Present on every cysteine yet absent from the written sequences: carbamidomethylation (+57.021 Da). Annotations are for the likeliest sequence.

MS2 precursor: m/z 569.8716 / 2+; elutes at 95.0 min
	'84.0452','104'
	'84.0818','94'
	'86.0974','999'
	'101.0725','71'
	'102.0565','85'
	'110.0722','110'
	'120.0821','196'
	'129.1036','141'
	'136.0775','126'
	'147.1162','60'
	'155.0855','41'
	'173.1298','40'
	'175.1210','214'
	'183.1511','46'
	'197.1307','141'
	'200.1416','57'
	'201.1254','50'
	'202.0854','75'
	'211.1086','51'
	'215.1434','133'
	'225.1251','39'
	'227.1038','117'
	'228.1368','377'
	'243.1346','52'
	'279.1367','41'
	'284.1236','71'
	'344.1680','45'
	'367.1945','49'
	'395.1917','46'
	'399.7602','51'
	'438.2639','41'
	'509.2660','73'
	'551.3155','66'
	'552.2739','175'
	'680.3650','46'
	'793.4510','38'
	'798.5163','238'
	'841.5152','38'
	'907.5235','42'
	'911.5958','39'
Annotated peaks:
- y_1+ +K, 147.1162
- y_7+, 798.5163
- y_7++, 399.7602
- y_8+ +L, 911.5958
- b_2+ +IN, 228.1368
- b_4+ +LP, 438.2639
- y_1-H2O+, 129.1036
- b_2-NH3+, 211.1086
- a_2+, 200.1416
- internal PV, 197.1307
- Imm-Q-NH3, 84.0452
- Imm-K-NH3, 84.0818
- Imm-L/I, 86.0974
- Imm-Q, 101.0725
Possible peptides:
1) INLPVLQLTK (prob. 55%)

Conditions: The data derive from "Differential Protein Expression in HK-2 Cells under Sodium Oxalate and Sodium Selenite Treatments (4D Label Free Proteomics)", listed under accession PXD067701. Sample source (organism): Homo sapiens. Experimental condition: strain: HK-2; material: cells. Digested with trypsin. The measurements used Q Exactive as the mass spectrometer and HCD for fragmentation.